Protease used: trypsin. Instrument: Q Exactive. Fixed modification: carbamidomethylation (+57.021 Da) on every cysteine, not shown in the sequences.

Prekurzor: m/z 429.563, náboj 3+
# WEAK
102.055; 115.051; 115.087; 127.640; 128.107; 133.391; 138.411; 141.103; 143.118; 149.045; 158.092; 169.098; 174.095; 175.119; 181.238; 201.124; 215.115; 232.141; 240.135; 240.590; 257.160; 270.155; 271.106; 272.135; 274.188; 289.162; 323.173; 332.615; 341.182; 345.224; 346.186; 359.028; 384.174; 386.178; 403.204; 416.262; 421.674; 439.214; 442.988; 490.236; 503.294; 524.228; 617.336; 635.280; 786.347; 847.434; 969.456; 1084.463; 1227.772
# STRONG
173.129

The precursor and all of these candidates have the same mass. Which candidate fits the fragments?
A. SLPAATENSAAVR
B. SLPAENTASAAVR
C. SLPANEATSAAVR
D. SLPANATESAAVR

Which one? A, SLPAATENSAAVR.

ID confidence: 0.99
Annotation:
ion	m/z
y1	175.119
y2	274.188
y3	345.224
y4	416.262
y5	503.294
y6	617.336
y8	847.434
b2	201.124
y1-NH3	158.092
y2-NH3	257.160
a2	173.129
internal PA-CO	141.103
internal PA	169.098
internal PAA	240.135
internal PAAT	341.182
imm E	102.055